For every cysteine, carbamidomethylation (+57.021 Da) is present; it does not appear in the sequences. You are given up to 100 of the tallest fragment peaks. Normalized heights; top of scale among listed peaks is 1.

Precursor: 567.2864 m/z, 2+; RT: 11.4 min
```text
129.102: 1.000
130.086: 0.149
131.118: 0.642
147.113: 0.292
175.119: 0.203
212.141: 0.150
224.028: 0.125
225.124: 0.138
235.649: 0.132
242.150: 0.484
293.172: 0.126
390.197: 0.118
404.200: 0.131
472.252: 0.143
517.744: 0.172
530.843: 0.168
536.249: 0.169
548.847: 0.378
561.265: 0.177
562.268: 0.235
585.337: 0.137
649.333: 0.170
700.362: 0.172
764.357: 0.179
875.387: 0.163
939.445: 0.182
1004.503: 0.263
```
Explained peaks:
mz,ion
147.113,y1 +K
536.249,y4 +NQM(ox)
649.333,y5 +L
764.357,y6 +D
242.150,b2 +LQ
129.102,y1-H2O
130.086,y1-NH3
472.252,y4-CH4SO
585.337,y5-CH4SO
700.362,y6-CH4SO
875.387,y7-NH3
225.124,b2-NH3
Sequence: LQQDLNQM(ox)K (prob. 99%)
Mods: oxidation on M8
Molecular formula: C46H80N14O17S
Explained intensity: 50%
Backbone bonds with an ion: 5 of 8
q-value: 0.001
Precursor neutral mass: 1132.558 Da
Stretches of unproven order: L1-Q2, N6-M8

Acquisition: Sample conditions: organism: Arabidopsis thaliana; strain: Col-0; material: purified chloroplasts from rosette leaves; time: about 9 weeks after sowing; medium: potting mix, short day (10 h light); extract: PreOmics iST lysis, S-trap tryptic digest. Protease used: trypsin. The instrument in this experiment was Q Exactive HF; ions were fragmented by HCD.